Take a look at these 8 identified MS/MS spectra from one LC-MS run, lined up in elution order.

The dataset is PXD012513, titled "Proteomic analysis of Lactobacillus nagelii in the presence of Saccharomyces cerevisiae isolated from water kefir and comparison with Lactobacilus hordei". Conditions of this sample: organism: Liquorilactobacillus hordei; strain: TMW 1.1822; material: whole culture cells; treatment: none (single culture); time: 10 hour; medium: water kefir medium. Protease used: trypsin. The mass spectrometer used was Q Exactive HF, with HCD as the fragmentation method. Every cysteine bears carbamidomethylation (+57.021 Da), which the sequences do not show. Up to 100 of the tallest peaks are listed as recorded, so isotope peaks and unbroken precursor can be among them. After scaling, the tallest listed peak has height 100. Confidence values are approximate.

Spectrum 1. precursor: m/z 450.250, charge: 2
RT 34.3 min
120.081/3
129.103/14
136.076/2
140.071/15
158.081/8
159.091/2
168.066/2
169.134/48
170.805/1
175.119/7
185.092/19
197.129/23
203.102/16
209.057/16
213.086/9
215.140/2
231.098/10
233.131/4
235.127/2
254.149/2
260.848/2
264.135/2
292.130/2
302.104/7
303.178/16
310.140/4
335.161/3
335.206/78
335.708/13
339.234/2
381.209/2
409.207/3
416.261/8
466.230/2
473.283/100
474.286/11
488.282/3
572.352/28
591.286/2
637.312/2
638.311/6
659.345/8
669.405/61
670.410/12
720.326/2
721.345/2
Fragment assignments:
y1	175.119
y2	303.178
y3	416.261
y4	473.283
y5	572.352
y6	669.405
y6(2+)	335.206
b2	231.098
b2-H2O	213.086
b3-H2O	310.140
b4-H2O	409.207
b5-H2O	466.230
a2	203.102
int PV-CO	169.134
int PV	197.129
int PVG	254.149
y6(2+)+i	335.708
y4+i	474.286
y6+i	670.410
Top candidate: ETPVGIQR
ID confidence: firm
Next best: none found
Protein match: Pyruvate dehydrogenase E1 component subunit alpha (BSQ49_00265, A0A3S6QLM5)

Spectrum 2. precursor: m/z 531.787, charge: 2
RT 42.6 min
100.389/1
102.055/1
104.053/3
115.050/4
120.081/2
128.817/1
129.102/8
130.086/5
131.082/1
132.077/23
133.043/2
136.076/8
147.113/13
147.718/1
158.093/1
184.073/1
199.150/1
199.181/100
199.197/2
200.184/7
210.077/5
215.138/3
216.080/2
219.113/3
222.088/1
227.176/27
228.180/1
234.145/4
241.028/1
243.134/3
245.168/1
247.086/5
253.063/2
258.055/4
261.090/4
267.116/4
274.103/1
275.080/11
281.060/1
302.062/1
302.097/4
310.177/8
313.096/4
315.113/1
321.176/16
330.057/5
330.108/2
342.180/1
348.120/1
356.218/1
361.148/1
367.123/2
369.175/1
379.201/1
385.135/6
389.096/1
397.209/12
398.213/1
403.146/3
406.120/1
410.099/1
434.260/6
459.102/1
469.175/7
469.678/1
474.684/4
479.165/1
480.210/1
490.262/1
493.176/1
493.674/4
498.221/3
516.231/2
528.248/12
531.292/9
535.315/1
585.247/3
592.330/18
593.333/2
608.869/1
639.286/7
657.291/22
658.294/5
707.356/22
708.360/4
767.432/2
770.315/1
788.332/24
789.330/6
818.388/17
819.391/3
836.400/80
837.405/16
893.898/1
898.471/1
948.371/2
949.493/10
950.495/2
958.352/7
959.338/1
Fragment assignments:
y1	147.113
y2	234.145
y3	321.176
y4	434.260
y6	592.330
y7	707.356
y8	836.400
y9	949.493
b2	227.176
b3	356.218
y1-H2O	129.102
y1-NH3	130.086
y8-H2O	818.388
a2	199.181
int TI	215.138
int IE	243.134
int DGT	274.103
int EDG	302.097
int EDGT	403.146
Imm-E	102.055
a2+i	200.184
b2+i	228.180
y6+i	593.333
y7+i	708.360
y8-H2O+i	819.391
y8+i	837.405
y9+i	950.495
Top candidate: LIEDGTISSK
ID confidence: firm
Next best: none found
Protein match: Aspartyl/glutamyl-tRNA(Asn/Gln) amidotransferase subunit B (gatB, A0A3Q8CX12)
Likely co-fragmented peptide: NCMEMSYK (2+), giving b2 275.080, y2 310.177, y3 397.209, b3 406.120, y4 528.248, y5 657.291, y6 788.332

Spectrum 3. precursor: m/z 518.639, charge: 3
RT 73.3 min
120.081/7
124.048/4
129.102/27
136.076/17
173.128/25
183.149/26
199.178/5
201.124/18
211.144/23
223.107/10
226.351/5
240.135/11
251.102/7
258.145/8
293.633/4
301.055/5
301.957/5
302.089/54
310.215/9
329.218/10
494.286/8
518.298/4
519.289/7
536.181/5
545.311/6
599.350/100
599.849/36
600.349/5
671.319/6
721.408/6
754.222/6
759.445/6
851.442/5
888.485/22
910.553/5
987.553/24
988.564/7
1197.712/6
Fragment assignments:
y4	545.311
y6	759.445
y7	888.485
y8	987.553
y8(2+)	494.286
y10	1197.712
y10(2+)	599.350
b2	201.124
b3	258.145
y1-H2O	129.102
b3-H2O	240.135
a2	173.128
int PI-CO	183.149
int PI	211.144
int VPI	310.215
y10(2+)+i	599.849
y10(2+)+2i	600.349
y8+i	988.564
Top candidate: ISGVPIVETLQNRK
ID confidence: firm
Next best: none found
Protein match: Inosine-5'-monophosphate dehydrogenase (guaB, A0A3Q8CZ81)

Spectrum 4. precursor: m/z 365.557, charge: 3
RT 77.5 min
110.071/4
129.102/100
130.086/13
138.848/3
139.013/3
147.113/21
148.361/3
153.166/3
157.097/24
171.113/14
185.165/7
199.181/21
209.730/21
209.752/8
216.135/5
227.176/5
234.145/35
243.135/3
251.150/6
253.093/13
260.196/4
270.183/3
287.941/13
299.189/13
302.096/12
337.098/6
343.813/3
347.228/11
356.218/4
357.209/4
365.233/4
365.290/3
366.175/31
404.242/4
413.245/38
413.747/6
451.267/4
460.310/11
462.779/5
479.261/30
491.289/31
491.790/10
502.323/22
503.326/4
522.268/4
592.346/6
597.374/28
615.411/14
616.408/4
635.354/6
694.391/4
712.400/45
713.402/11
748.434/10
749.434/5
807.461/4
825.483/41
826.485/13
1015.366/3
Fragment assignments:
y1	147.113
y2	234.145
y3	347.228
y4	460.310
y5	597.374
y5(2+)	299.189
y6	712.400
y7	825.483
y7(2+)	413.245
y8(2+)	462.779
y9(2+)	491.289
b2	171.113
b3	270.183
b6	635.354
b7	748.434
y1-H2O	129.102
y1-NH3	130.086
y2-H2O	216.135
y6-H2O	694.391
y7-H2O	807.461
y7-H2O(2+)	404.242
int GV	157.097
int LL-CO	199.181
int LL	227.176
int HL	251.150
int DH	253.093
int IDH	366.175
int HLLS	451.267
int IDHL	479.261
Imm-H	110.071
y7(2+)+i	413.747
y9(2+)+i	491.790
y6+i	713.402
b7+i	749.434
y7+i	826.485
Top candidate: IGVIDHLLSK
ID confidence: firm
Next best: none found
Protein match: Phosphoglycerate kinase (pgk, A0A3Q8C902)

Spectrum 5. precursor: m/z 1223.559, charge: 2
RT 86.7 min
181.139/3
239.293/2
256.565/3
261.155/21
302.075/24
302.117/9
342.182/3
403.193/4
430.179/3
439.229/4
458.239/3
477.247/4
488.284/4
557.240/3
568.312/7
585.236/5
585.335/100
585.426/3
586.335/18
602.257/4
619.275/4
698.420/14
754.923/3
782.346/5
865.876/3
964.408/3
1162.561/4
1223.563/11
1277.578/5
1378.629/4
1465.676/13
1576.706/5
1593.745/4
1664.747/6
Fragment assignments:
y2	261.155
y4	488.284
y5	585.335
y6	698.420
y10	1162.561
y11	1277.578
y12	1378.629
y13	1465.676
y14	1593.745
y15	1664.747
b4	342.182
b6	619.275
b7	782.346
y5-NH3	568.312
y14-NH3	1576.706
b6-NH3	602.257
b9-NH3	964.408
precursor(2+)	1223.563
int PNIN	439.229
y5+i	586.335
Top candidate: GINGYNYAQSTDDSDFLPNINK
ID confidence: firm
Next best: none found
Protein match: BMP family ABC transporter substrate-binding protein (BSQ49_11380, A0A3Q8CY96)

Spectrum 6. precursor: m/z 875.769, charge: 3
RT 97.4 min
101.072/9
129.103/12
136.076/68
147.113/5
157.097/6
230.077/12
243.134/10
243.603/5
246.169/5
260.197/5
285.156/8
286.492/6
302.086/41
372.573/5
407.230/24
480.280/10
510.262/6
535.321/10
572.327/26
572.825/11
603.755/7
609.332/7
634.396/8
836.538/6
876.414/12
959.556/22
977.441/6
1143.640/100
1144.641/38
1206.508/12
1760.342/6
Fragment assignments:
y1	147.113
y3	407.230
y4	535.321
y5	634.396
y8	959.556
y8(2+)	480.280
y10	1143.640
y10(2+)	572.327
b2	157.097
b3	285.156
b9	977.441
b11	1206.508
a2	129.103
int ND	230.077
Imm-Q	101.072
Imm-Y	136.076
y10(2+)+i	572.825
y10+i	1144.641
Top candidate: GVQM[+15.9949]M[+15.9949]LDAVNDYLPSPLDVKPYK
ID confidence: good
Next best: none found

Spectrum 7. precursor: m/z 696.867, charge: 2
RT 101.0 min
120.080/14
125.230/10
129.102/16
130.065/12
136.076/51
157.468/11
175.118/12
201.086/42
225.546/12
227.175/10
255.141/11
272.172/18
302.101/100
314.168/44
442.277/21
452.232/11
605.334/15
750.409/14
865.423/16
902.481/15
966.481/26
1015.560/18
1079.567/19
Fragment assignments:
y6	750.409
y7	865.423
y8	966.481
y9	1079.567
b2	201.086
b3	314.168
y1-H2O	129.102
y8-CH4SO	902.481
y9-CH4SO	1015.560
Top candidate: EALLTDLTEM[+15.9949]LK
ID confidence: good
Next best: none found
Protein match: Dipeptidase PepV (BSQ49_08040, A0A3Q8CKJ9)

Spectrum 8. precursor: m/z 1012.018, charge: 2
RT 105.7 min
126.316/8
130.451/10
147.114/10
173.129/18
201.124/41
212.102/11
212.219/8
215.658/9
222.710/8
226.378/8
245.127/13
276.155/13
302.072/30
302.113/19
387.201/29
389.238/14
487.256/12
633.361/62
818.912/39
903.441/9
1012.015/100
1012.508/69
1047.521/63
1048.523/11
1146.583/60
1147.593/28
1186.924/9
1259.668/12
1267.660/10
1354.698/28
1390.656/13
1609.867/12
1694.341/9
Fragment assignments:
y1	147.114
y2	276.155
y3	389.238
y5	633.361
y11	1267.660
y12	1354.698
y15(2+)	818.912
b3	387.201
b8	903.441
b13	1390.656
precursor(2+)	1012.015
int PFIE	487.256
precursor(2+)+i	1012.508
Top candidate: [-17.0265]-QKFPNASFTGDLTPFIEK
ID confidence: good
Next best: none found
Protein match: Peptidase M24 family protein (BSQ49_08325, A0A3Q8CCN5)